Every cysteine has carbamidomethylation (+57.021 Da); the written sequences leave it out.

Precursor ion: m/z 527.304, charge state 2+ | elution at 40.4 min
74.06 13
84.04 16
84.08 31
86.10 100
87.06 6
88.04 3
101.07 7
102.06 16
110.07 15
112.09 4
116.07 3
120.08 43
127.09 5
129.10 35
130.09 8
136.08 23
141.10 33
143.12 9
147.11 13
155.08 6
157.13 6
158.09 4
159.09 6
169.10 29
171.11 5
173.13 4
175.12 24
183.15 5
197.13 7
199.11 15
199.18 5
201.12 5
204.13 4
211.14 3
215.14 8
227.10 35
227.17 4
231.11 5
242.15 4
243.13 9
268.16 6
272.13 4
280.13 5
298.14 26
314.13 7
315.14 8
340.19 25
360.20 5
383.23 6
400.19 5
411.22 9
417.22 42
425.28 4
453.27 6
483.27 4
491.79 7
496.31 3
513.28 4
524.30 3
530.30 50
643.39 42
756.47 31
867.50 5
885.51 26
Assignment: APELLLGANR (confidence 99%)
Chemical formula: C46H80N14O14
Calculated monoisotopic mass: 1052.5978 Da
Share of listed intensity explained: 69%
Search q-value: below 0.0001
Protein's organism: Phaeodactylum tricornutum
Measured neutral mass: 1052.593 Da
Order not shown by the fragments: A8-N9
Ions assigned:
84.04 E-H2O immonium
86.10 L/I immonium
87.06 N immonium
102.06 E immonium
112.09 R-NH3 immonium
141.10 a2
143.12 int. LG-CO
158.09 y1-NH3
169.10 b2
171.11 int. LG
175.12 y1
199.11 int. PE-CO
199.18 int. LL-CO
215.14 int. EL-CO
227.10 int. PE
227.17 int. LL
242.15 int. LGA
243.13 int. EL
272.13 y2-NH3
280.13 b3-H2O
298.14 b3
340.19 int. PEL
360.20 y3
383.23 a4
400.19 y4-NH3
411.22 b4
417.22 y4
453.27 int. PELL
491.79 y9^2+
496.31 a5
513.28 y5-NH3
524.30 b5
530.30 y5
643.39 y6
756.47 y7
867.50 y8-H2O
885.51 y8

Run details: The sample under study is from Phaeodactylum tricornutum. Experimental condition: material: cells. Proteins were proteolysed with trypsin. What were the spectra measured on? Q Exactive Plus.